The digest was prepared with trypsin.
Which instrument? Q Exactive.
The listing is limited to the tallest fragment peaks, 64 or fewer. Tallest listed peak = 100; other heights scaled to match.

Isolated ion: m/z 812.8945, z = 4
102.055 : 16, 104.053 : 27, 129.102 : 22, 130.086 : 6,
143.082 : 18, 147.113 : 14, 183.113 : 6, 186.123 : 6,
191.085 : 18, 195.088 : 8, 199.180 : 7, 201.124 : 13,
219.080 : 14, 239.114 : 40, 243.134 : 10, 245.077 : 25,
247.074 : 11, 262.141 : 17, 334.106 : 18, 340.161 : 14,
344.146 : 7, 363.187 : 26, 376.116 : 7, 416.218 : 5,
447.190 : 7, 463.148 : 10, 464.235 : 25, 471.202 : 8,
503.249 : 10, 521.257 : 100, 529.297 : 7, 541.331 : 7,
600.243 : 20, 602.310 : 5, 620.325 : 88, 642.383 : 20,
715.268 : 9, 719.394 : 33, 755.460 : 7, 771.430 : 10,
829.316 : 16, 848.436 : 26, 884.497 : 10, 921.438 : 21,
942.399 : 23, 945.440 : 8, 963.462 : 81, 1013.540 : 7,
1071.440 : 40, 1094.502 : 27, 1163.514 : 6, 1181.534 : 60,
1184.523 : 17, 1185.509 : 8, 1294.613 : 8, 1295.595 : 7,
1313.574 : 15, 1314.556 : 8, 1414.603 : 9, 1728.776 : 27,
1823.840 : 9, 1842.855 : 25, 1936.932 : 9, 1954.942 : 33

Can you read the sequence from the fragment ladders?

Precursor record: m/z 812.8945 | charge 4+ | neutral mass 3247.549 Da.

The y series is read from the C-terminus and starts from water plus a proton (19.018):
y1 147.113: +128.095 = K
y2 262.141: +115.028 = D
y3 363.187: +101.046 = T
y4 464.235: +101.048 = T
y5 521.257: +57.022 = G
y6 620.325: +99.068 = V
y7 719.394: +99.069 = V
y8 848.436: +129.042 = E
y9 963.462: +115.026 = D
y10 1094.502: +131.040 = M
y11 1181.534: +87.032 = S
y12 1294.613: +113.079 = L/I
Taking the last y ion from MH+ leaves 1953.94 = an unread stretch

The b series goes from the N-terminus, and its starting value is a proton (1.007):
b2 239.114: +238.107 = a gap, perhaps H + T
b3 340.161: +101.047 = T
b4 471.202: +131.041 = M
b5 600.243: +129.041 = E
b6 715.268: +115.025 = perhaps D
b? 829.316: +114.048 = perhaps N, or G + G
b? 942.399: +113.083 = L/I
b? 1071.440: +129.041 = E
b? 1184.523: +113.083 = L/I
b? 1313.574: +129.051 = E
b? 1414.603: +101.029 = T
b? 1728.776: +314.173 = a gap, perhaps K + W
b? 1954.942: +226.166 = perhaps L/I + L/I

These steps get as far as {238.107}TME{115.025}{114.048}LELET{314.173}{226.166}LSMDEVVGTTDK, leaving the gaps open. L = Leu or Ile.

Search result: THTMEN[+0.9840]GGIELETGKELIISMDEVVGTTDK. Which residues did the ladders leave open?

The gap of 238.107 is TH, calculated 238.107.
The gap of 115.025 is N[+0.9840], calculated 115.027.
The gap of 114.048 is GG, calculated 114.043.
The gap of 314.173 is GKE, calculated 314.159.
The gap of 226.166 is LI, calculated 226.168.
Peptide mass: 3247.548 Da (calculated).

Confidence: near certain
Fragment annotation: immonium E 102.055, immonium M 104.053, y1-H2O 129.102, y1-NH3 130.086, y1 147.113, IS-H2O internal 183.113, GK internal 186.123, SM-CO internal 191.085, IS internal 201.124, SM internal 219.080, b2 239.114, IE internal 243.134, EN[+0.9840] internal 245.077, MD internal 247.074, y2 262.141, SMD internal 334.106, b3 340.161, DEV internal 344.146, y3 363.187, MEN[+0.9840] internal 376.116, ISMD internal 447.190, SMDE internal 463.148, y4 464.235, b4 471.202, y5-H2O 503.249, y5 521.257, b5 600.243, y6-H2O 602.310, y6 620.325, b6 715.268, y7 719.394, b8 829.316, y8 848.436, b17 2+ 921.438, b9 942.399, y9 963.462, b10 1071.440, y10 1094.502, y11-H2O 1163.514, y11 1181.534, b11 1184.523, y12 1294.613, b12 1313.574, b13 1414.603, b16 1728.776, b17-H2O 1823.840, b18-H2O 1936.932, b18 1954.942